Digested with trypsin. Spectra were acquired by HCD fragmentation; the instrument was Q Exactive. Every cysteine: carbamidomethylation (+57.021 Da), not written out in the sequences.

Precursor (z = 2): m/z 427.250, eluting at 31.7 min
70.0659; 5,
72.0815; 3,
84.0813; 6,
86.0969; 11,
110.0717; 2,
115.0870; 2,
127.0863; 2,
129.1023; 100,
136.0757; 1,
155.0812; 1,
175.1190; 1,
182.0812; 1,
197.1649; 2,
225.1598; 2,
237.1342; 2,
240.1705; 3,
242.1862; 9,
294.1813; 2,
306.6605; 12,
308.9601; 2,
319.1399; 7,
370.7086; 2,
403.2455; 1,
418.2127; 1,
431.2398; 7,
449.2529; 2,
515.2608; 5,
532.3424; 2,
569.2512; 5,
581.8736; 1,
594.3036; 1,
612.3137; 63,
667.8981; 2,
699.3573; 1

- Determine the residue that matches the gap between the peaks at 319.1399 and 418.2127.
  Gap of 99.0728 observed, consistent with residue mass 99.0684 for valine (V).

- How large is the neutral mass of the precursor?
  First m/z − 1.00728, then × 2: 852.485 Da.

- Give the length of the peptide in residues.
  A total of 7 residues.

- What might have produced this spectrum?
  LKPPVHY [99%]

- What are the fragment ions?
  y5 = 612.3137, y5++ = 306.6605, immonium L/I = 86.0969, b2 = 242.1862, y2 = 319.1399, int(PPVH) = 431.2398, immonium K-NH3 = 84.0813, y4 = 515.2608, immonium P = 70.0659, immonium V = 72.0815, y6++ = 370.7086, b2-NH3 = 225.1598, int(PPV) = 294.1813, immonium H = 110.0717, int(VH) = 237.1342, y1 = 182.0812, y3 = 418.2127, immonium Y = 136.0757

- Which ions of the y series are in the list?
  y1, y2, y3, y4, y5 and y6.

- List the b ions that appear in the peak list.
  b2.

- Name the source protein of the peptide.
  Double-stranded RNA-specific adenosine deaminase (ADAR, P55265), residues 432 to 438.